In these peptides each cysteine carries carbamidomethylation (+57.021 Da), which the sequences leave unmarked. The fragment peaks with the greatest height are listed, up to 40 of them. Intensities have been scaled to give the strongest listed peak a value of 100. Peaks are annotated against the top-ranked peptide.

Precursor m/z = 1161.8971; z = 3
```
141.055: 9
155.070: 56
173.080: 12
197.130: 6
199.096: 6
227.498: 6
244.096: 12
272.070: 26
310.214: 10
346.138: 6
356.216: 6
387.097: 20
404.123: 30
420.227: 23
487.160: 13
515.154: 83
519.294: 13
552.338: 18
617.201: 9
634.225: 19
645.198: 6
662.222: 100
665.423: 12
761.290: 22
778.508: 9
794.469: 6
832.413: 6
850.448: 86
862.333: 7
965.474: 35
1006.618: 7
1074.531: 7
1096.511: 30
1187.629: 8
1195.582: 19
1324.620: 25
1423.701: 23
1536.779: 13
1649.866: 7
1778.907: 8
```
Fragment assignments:
* 197.130 = int(PV)
* 272.070 = b2+
* 310.214 = int(PVL)
* 356.216 = int(LIE)
* 387.097 = b3+
* 404.123 = int(CDQ)
* 420.227 = y3+
* 487.160 = a4+
* 515.154 = b4+
* 519.294 = y4+
* 552.338 = int(PVLIE)
* 634.225 = a5+
* 645.198 = b5-NH3+
* 662.222 = b5+
* 665.423 = int(PVLIEI)
* 761.290 = b6+
* 850.448 = y7+
* 862.333 = b7+
* 965.474 = y8+
* 1096.511 = y9+
* 1195.582 = y10+
* 1324.620 = y11+
* 1423.701 = y12+
* 1536.779 = y13+
* 1649.866 = y14+
* 1778.907 = y15+
Best hit: (-17.03)-QCDQFVTEYEPVLIEILVEVMDPSFVCLK (almost certain, 99%)
Modifications: cyclisation to pyroglutamate on the N-terminus
Monoisotopic mass: 3482.6700 Da
Precursor mass error: -0.1 ppm
Intensity explained: 81%
Bond coverage: 17 of 28
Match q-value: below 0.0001
Protein's organism: Bos taurus
Measured neutral mass: 3482.669 Da
Order taken from the database: Q1-C2, E8-I14, P23-F25, C27-K29

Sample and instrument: This sample is of Bos taurus origin. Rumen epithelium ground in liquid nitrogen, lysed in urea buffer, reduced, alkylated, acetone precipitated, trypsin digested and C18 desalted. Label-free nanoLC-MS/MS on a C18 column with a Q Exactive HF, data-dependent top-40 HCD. Sample conditions: strain: Holstein; material: rumen epithelium. The protease here was trypsin. Precursors were fragmented using HCD; instrument: Q Exactive HF.